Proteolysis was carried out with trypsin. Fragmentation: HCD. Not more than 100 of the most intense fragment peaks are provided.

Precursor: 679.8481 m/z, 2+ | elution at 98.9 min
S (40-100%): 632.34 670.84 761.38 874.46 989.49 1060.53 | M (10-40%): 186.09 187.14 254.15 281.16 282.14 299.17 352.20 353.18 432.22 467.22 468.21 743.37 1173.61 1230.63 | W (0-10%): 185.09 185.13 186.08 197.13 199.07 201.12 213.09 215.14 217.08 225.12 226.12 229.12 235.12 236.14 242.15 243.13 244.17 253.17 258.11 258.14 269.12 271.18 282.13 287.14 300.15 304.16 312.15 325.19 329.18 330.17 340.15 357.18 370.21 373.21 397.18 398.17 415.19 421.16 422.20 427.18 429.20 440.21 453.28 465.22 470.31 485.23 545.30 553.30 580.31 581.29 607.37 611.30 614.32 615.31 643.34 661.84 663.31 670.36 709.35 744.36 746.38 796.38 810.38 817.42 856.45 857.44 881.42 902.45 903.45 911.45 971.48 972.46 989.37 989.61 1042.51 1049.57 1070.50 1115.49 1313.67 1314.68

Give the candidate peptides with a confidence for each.
1) QGIADIESLQER - 0.99

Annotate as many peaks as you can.
185.13 [IA internal], 186.09 [b2], 199.07 [ES-H2O internal], 201.12 [SL internal], 215.14 [IE-CO internal], 217.08 [ES internal], 225.12 [IE-H2O internal], 229.12 [DI internal], 242.15 [LQ internal], 243.13 [IE internal], 258.11 [QE internal], 271.18 [a3], 281.16 [b3-H2O], 282.14 [b3-NH3], 287.14 [y2-NH3], 299.17 [b3], 300.15 [IAD internal], 304.16 [y2], 312.15 [IES-H2O internal], 329.18 [SLQ internal], 330.17 [IES internal], 352.20 [b4-H2O], 353.18 [b4-NH3], 357.18 [GIAD internal], 370.21 [b4], 415.19 [y3-NH3], 429.20 [ADIE internal], 432.22 [y3], 467.22 [b5-H2O], 468.21 [b5-NH3], 485.23 [b5], 545.30 [y4], 580.31 [b6-H2O], 581.29 [b6-NH3], 614.32 [y5-H2O], 615.31 [y5-NH3], 632.34 [y5], 670.84 [parent-H2O++], 709.35 [b7-H2O], 743.37 [y6-H2O], 744.36 [y6-NH3], 761.38 [y6], 796.38 [b8-H2O], 856.45 [y7-H2O], 857.44 [y7-NH3], 874.46 [y7], 971.48 [y8-H2O], 972.46 [y8-NH3], 989.49 [y8], 1042.51 [y9-H2O], 1060.53 [y9], 1173.61 [y10], 1230.63 [y11]

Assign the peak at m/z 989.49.
What appears at m/z 989.49 is y8, namely the last 8 residues (DIESLQER), charge 1+.

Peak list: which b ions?
b2, b3, b4 and b5.